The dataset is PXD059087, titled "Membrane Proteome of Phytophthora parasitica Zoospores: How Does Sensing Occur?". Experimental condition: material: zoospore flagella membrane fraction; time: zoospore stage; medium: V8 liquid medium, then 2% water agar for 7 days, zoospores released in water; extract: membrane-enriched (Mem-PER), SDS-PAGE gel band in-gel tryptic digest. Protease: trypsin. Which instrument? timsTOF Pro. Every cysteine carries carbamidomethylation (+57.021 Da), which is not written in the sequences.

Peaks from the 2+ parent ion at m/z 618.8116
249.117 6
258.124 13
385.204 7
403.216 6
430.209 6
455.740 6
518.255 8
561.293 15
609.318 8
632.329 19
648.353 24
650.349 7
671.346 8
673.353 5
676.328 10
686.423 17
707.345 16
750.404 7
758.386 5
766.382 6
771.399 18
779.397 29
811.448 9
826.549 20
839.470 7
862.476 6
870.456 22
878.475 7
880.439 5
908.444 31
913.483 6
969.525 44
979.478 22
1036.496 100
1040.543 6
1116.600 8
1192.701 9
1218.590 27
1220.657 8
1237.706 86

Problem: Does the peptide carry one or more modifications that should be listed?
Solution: No, there is none to report.

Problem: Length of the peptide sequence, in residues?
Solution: Length: 12 residues.

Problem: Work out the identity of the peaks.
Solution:
| m/z | ion |
|---|---|
| 561.29 | y5 |
| 632.33 | y6 +A |
| 779.40 | y7 +F |
| 908.44 | y8 +E |
| 979.48 | y9 +A |
| 1036.50 | y10 +G |
| 676.33 | b7 |

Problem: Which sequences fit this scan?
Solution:
* SIGAEFADLGEK: high, 99%